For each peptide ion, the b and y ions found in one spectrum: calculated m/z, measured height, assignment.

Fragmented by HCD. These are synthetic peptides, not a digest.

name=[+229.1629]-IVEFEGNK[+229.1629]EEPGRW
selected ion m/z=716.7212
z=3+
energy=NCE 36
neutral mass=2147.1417
(343.254,67) [b1]
(442.323,28) [b2]
(515.273,100) [y4]
(565.811,6) [y7^2]
(571.365,33) [b3]
(644.315,22) [y5]
(651.344,44) [y9^2]
(688.403,22) [b8^2]
(718.434,17) [b4]
(752.924,39) [b9^2]
(789.399,22) [y11^2]
(817.445,78) [b10^2]
(847.476,17) [b5]
(853.920,11) [y12^2]
(894.483,11) [b12^2]
(903.455,50) [y13^2]

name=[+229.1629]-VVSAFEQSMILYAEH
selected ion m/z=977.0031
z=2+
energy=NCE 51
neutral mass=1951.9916
(156.077,100) [y1]
(285.119,5) [y2]
(329.239,80) [b1]
(356.156,4) [y3]
(428.307,50) [b2]
(515.339,64) [b3]
(586.376,86) [b4]
(733.445,46) [b5]
(862.487,29) [b6]
(990.546,7) [b7]
(1077.578,3) [b8]

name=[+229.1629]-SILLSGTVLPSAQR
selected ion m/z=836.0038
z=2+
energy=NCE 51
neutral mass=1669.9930
(175.119,30) [y1]
(303.178,4) [y2]
(317.202,100) [b1]
(374.215,3) [y3]
(430.286,55) [b2]
(436.253,1) [y8^2]
(461.247,1) [y4]
(543.370,45) [b3]
(558.299,9) [y5]
(656.454,17) [b4]
(671.383,3) [y6]
(743.486,7) [b5]
(800.508,7) [b6]
(901.556,3) [b7]
(928.521,1) [y9]
(1015.553,1) [y10]

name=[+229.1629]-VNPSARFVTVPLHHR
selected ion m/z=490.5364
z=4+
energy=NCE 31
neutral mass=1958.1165
(175.119,22) [y1]
(225.122,21) [y3^2]
(281.664,2) [y4^2]
(312.178,23) [y2]
(329.239,3) [b1]
(330.190,55) [y5^2]
(427.756,3) [b6^2]
(443.282,8) [b2]
(449.237,50) [y3]
(479.783,3) [y8^2]
(501.290,9) [b7^2]
(549.989,1) [b13^3]
(550.824,20) [b8^2]
(553.317,1) [y9^2]
(562.321,19) [y4]
(601.348,100) [b9^2]
(650.882,97) [b10^2]
(659.374,56) [y5]
(699.409,7) [b11^2]
(755.951,20) [b12^2]
(758.442,2) [y6]
(758.928,1) [y13^2]
(824.480,5) [b13^2]

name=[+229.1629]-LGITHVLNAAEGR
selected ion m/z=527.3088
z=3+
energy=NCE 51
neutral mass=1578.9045
(175.119,20) [y1]
(232.140,34) [y2]
(343.254,32) [b1]
(361.183,4) [y3]
(376.237,7) [b5^2]
(400.276,100) [b2]
(432.220,5) [y4]
(503.257,8) [y5]
(513.360,83) [b3]
(614.407,60) [b4]
(617.300,13) [y6]
(730.384,15) [y7]
(751.466,3) [b5]
(829.453,5) [y8]

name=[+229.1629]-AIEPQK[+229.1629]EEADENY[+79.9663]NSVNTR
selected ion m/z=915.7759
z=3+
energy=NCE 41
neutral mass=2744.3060
(175.119,35) [y1]
(276.167,17) [y2]
(301.207,100) [b1]
(390.210,19) [y3]
(414.291,53) [b2]
(489.278,10) [y4]
(543.334,95) [b3]
(563.355,13) [b6^2]
(576.310,13) [y5]
(627.877,20) [b7^2]
(640.387,5) [b4]
(690.353,10) [y6]
(692.398,17) [b8^2]
(727.916,9) [b9^2]
(768.445,9) [b5]
(785.430,36) [b10^2]
(849.951,11) [b11^2]
(906.973,16) [b12^2]
(1047.426,6) [y8]
(1101.997,8) [y16^2]
(1176.468,10) [y9]
(1291.495,5) [y10]
(1362.532,5) [y11]

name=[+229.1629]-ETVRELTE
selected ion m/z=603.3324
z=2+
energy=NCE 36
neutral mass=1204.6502
(148.060,33) [y1]
(249.108,61) [y2]
(358.219,64) [b4^2]
(359.213,47) [b1]
(422.740,64) [b5^2]
(460.260,58) [b2]
(479.282,42) [b6^2]
(529.806,64) [b7^2]
(559.329,78) [b3]
(647.336,17) [y5]
(715.430,6) [b4]
(746.404,25) [y6]
(847.452,100) [y7]